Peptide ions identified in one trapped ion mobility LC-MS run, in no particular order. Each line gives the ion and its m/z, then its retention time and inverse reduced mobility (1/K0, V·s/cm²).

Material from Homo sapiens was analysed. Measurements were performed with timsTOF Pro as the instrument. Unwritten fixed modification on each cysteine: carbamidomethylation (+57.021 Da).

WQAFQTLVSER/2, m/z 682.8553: 63.3 min, 1/K0 0.989
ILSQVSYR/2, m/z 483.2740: 33.9 min, 1/K0 0.841
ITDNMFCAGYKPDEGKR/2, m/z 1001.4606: 38.6 min, 1/K0 1.155
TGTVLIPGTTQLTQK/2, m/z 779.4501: 56.3 min, 1/K0 1.067
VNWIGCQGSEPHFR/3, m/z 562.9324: 48.0 min, 1/K0 0.856
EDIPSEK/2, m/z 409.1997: 18.3 min, 1/K0 0.797
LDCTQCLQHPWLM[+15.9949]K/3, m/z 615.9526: 48.7 min, 1/K0 0.908
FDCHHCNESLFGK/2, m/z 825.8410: 31.7 min, 1/K0 1.072
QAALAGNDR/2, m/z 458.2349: 5.3 min, 1/K0 0.801
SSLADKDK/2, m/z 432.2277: 14.4 min, 1/K0 0.774
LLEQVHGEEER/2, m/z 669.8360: 27.2 min, 1/K0 0.990
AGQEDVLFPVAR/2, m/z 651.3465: 58.7 min, 1/K0 0.956
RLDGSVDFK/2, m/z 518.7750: 30.0 min, 1/K0 0.895
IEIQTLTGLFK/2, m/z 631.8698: 83.4 min, 1/K0 0.951
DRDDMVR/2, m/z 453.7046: 7.6 min, 1/K0 0.817
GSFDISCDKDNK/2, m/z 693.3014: 25.5 min, 1/K0 0.978
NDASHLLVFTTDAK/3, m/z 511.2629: 54.5 min, 1/K0 0.777
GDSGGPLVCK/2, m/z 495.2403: 21.6 min, 1/K0 0.824
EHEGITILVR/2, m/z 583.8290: 43.8 min, 1/K0 0.918
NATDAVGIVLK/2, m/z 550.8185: 53.3 min, 1/K0 0.890
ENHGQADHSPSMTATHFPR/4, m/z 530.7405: 27.0 min, 1/K0 0.841
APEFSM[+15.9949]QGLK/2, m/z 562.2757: 35.0 min, 1/K0 0.893
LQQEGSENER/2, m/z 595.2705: 4.7 min, 1/K0 0.889
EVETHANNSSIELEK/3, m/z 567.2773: 29.2 min, 1/K0 0.829
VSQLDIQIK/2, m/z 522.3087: 47.8 min, 1/K0 0.875
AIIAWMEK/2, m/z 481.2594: 57.3 min, 1/K0 0.843
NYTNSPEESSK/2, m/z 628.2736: 14.9 min, 1/K0 0.912
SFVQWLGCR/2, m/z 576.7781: 64.5 min, 1/K0 0.891
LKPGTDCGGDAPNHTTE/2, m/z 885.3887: 20.8 min, 1/K0 1.061
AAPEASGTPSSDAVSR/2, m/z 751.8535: 25.6 min, 1/K0 1.015
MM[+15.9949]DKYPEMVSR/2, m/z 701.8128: 32.4 min, 1/K0 0.978
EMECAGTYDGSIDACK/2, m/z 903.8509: 39.0 min, 1/K0 1.089
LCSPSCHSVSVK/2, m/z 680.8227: 24.5 min, 1/K0 0.970
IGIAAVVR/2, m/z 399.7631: 51.2 min, 1/K0 0.794
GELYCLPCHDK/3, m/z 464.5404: 35.9 min, 1/K0 0.759
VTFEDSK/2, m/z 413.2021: 19.8 min, 1/K0 0.767
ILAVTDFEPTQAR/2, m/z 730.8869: 62.6 min, 1/K0 1.008